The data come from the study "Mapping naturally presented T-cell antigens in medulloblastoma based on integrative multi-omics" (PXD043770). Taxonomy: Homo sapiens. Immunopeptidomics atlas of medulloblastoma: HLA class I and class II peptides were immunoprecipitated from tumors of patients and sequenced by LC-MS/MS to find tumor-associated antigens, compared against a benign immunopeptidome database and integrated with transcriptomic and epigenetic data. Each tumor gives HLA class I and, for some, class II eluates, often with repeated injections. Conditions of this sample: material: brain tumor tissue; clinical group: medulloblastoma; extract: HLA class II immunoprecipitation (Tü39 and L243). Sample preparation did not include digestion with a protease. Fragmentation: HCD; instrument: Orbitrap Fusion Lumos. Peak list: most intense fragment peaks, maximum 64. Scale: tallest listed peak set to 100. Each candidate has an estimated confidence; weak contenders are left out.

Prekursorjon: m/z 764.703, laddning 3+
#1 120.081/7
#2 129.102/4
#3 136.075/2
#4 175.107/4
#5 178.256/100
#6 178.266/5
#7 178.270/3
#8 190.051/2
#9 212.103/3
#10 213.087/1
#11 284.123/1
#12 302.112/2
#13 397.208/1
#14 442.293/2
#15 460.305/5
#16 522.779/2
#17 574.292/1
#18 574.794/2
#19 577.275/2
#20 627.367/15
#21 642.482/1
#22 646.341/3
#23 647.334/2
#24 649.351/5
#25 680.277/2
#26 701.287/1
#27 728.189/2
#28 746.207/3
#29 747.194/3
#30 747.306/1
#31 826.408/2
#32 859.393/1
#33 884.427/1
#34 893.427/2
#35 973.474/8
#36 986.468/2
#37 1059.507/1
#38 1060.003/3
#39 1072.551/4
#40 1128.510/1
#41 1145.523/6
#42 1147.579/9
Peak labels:
  175.107 y2 +VG
  1147.579 y10
  574.292 y10²⁺
  212.103 b2 +NP
  859.393 b8
  1145.523 b11 +ASQ
  1059.507 b19²⁺
  826.408 b16-H2O²⁺
  120.081 imm F
Leading candidate: NPDGFEKAASQPGELKDWFVG
Reliability: 60%
Also possible: -